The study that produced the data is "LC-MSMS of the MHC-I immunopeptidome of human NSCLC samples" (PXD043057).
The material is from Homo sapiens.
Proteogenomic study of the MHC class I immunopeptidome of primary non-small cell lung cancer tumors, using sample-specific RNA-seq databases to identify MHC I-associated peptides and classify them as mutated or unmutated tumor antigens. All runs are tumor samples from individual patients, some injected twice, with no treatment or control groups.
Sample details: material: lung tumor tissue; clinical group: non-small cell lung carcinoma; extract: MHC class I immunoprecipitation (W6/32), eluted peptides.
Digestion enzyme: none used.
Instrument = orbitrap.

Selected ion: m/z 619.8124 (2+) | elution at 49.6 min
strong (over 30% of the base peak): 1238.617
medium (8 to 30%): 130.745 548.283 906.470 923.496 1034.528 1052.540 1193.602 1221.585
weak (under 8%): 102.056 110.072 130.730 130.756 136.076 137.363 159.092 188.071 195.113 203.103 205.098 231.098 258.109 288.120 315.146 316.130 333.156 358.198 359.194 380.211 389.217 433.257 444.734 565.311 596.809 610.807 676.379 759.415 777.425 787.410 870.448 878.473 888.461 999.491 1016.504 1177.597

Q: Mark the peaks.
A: immonium E 102.056, immonium Y 136.076, immonium W 159.092, y1 205.098, y2-H2O 315.146, y2-NH3 316.130, y2 333.156, int. KTE 359.194, b6-H2O(2+) 380.211, b6(2+) 389.217, b3 433.257, b7-H2O(2+) 444.734, b4 548.283, precursor-H2O(2+) 610.807, b5 676.379, b6-H2O 759.415, b6 777.425, a7 878.473, b7-H2O 888.461, b7 906.470, b8 1034.528, precursor 1238.617

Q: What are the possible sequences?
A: RYLDKTEQW
Chance of being right: 99%
Other contenders: none

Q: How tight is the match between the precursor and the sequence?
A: With a calculated m/z of 619.8118, the error comes to +0.9 ppm.

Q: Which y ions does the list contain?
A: y1 and y2.

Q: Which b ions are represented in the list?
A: b3, b4, b5, b6, b7 and b8.

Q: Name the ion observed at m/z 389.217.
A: Ion b6(2+) is the peak at m/z 389.217: the first 6 residues (RYLDKT), charge 2+.